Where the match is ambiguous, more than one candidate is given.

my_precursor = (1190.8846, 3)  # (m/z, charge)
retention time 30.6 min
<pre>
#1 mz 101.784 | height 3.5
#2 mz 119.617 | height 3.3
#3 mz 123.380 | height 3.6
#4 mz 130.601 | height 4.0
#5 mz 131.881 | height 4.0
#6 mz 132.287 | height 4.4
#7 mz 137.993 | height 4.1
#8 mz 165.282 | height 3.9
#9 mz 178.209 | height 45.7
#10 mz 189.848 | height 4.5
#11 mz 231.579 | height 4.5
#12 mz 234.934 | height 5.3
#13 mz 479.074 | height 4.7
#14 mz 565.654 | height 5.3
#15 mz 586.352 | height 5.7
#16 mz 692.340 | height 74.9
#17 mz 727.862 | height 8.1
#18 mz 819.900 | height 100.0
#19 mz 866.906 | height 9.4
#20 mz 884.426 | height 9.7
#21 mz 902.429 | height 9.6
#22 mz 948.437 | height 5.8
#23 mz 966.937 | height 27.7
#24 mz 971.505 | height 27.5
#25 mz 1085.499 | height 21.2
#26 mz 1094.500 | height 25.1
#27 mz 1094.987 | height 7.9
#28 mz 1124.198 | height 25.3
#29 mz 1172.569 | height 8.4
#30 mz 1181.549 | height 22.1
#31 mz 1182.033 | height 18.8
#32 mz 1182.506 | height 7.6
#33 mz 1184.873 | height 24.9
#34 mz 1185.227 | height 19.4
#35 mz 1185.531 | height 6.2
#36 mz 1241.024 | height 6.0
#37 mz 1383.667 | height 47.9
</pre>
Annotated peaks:
586.352,y6
971.505,y10
1172.569,y13
1383.667,y16
692.340,y16(2+)
727.862,y17(2+)
819.900,y19(2+)
884.426,y20(2+)
948.437,y22(2+)
1124.198,y37(3+)
866.906,b18(2+)
902.429,b19(2+)
966.937,b20(2+)
1094.500,b23(2+)
1085.499,b23-H2O(2+)
1184.873,p-H2O(3+)
1185.227,p-NH3(3+)
1094.987,b23(2+) M+1
Suggested sequence: AEPSAATQSHSISSSSFGAEPSAPGGGGSPGAC(cam)PALGTK
Assignment confidence: tentative, 60%
Observed mass: 3569.632 Da

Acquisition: Experimental condition: run type: standard; material: synthetic tryptic peptide pool. Instrument: Orbitrap Fusion ETD, HCD. No biological sample was used; the peptides were synthesised.